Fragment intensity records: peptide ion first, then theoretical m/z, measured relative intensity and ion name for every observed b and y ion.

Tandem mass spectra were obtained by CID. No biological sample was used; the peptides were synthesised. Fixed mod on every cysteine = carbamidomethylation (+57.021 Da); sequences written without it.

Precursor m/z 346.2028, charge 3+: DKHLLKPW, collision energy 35
191.098	10 "b3^2"
205.097	4 "y1"
244.129	4 "b2"
247.640	5 "b4^2"
272.168	2 "y4^2"
302.150	100 "y2"
304.182	3 "b5^2"
328.710	29 "y5^2"
368.229	5 "b6^2"
381.188	18 "b3"
397.240	8 "y6^2"
416.756	9 "b7^2"
430.245	27 "y3"
461.287	6 "y7^2"
494.272	5 "b4"
543.329	26 "y4"
607.356	5 "b5"
656.413	5 "y5"
735.451	2 "b6"

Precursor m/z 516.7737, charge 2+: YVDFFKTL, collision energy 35
233.150	6 "y2"
263.139	32 "b2"
361.245	6 "y3"
378.166	12 "b3"
385.708	3 "y6^2"
400.703	1 "b6^2"
435.242	2 "y7^2"
451.226	43 "b7^2"
508.313	29 "y4"
525.234	2 "b4"
655.381	13 "y5"
672.303	6 "b5"
770.408	100 "y6"
800.398	8 "b6"
869.477	2 "y7"
901.445	16 "b7"

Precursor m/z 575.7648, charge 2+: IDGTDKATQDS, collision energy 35
221.077	11 "y2"
229.118	13 "b2"
286.140	3 "b3"
349.135	7 "y3"
387.187	4 "b4"
433.199	2 "y8^2"
450.183	10 "y4"
461.709	6 "y9^2"
465.730	7 "b9^2"
502.214	10 "b5"
519.223	3 "y10^2"
521.220	4 "y5"
523.243	100 "b10^2"
630.309	7 "b6"
649.315	6 "y6"
701.346	12 "b7"
764.342	12 "y7"
802.394	16 "b8"
865.390	2 "y8"
922.411	34 "y9"
930.453	34 "b9"
1037.438	6 "y10"